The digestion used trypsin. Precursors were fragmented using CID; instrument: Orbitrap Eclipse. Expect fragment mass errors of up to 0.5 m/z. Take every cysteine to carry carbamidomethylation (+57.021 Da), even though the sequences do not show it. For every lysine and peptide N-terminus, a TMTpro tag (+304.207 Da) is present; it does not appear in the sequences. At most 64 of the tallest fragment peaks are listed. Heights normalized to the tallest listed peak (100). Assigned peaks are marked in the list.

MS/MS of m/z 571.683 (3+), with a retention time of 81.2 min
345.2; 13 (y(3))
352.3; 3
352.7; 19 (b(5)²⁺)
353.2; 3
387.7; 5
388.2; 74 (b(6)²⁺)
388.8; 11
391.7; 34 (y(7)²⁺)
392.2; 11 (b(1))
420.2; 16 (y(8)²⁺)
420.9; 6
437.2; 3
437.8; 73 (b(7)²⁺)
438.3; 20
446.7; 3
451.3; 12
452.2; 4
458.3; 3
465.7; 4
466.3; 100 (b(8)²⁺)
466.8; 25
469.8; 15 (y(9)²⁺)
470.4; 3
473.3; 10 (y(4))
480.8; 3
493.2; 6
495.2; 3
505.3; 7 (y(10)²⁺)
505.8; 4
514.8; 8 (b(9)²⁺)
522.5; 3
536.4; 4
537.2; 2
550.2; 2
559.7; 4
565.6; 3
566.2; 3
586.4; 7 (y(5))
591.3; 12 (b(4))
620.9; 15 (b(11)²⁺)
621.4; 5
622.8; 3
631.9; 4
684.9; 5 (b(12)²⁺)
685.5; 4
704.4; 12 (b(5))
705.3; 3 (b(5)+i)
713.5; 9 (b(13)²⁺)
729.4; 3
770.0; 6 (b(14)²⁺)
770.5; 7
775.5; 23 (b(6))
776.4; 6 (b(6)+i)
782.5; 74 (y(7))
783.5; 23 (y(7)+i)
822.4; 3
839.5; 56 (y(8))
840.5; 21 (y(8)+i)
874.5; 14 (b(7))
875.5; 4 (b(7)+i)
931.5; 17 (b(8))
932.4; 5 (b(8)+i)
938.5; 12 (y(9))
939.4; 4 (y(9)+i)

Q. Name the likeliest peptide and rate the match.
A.
1. SAGAIAVGPVLQGLR, probability 99%